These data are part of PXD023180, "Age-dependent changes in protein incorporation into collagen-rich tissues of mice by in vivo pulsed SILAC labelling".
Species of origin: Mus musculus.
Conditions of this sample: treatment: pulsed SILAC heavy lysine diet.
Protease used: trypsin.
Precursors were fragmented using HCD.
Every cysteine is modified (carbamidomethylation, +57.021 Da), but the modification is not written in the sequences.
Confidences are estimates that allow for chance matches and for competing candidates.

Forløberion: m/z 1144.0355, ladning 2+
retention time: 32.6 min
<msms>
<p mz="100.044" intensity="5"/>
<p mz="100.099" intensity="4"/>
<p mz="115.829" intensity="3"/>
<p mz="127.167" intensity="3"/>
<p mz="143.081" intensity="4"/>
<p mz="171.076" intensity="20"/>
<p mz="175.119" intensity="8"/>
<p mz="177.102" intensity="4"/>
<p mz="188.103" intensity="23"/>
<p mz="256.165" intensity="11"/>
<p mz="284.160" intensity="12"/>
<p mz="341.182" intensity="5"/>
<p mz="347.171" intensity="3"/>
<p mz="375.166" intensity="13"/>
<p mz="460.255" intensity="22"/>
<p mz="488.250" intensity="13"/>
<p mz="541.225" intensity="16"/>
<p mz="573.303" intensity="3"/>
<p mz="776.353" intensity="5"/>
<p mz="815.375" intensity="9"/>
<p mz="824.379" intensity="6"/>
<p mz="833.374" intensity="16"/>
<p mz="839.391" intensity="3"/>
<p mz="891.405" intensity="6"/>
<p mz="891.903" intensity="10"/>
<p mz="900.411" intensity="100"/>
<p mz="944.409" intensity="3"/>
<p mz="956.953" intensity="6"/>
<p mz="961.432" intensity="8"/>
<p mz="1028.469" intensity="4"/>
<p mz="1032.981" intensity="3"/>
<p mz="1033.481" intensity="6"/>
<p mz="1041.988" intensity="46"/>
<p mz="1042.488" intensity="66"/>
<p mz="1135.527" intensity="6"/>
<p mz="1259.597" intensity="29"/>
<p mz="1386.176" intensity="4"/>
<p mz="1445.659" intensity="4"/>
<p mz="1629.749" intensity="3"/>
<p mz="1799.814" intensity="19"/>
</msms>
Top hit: GFP(+15.99)GLP(+15.99)GPSGEP(+15.99)GKQGPSGSSGER - 0.40
Precursor neutral mass: 2286.056 Da
Labelled peaks: y19^2 (900.411), y22^2 isotope (1042.488), y22^2 (1041.988), y13 (1259.597), a5 (460.255), int. P(+15.99)G (171.076), y19 (1799.814), y9 (833.374), int. P(+15.99)GPSGE (541.225), b4 (375.166), b5 (488.250), int. P(+15.99)GL (284.160), y19-17^2 (891.903), y17^2 (815.375), y10 (961.432), y1 (175.119), y20^2 (956.953), y22-17^2 (1033.481), y19-18^2 (891.405), precursor-17^2 (1135.527), y8 (776.353), int. GLP(+15.99)G (341.182), b11 (1028.469), a2 (177.102), int. P(+15.99)G-28 (143.081), y15 (1445.659), a4 (347.171), b18-18^2 (839.391), y22-18^2 (1032.981), y17 (1629.749), y10-17 (944.409)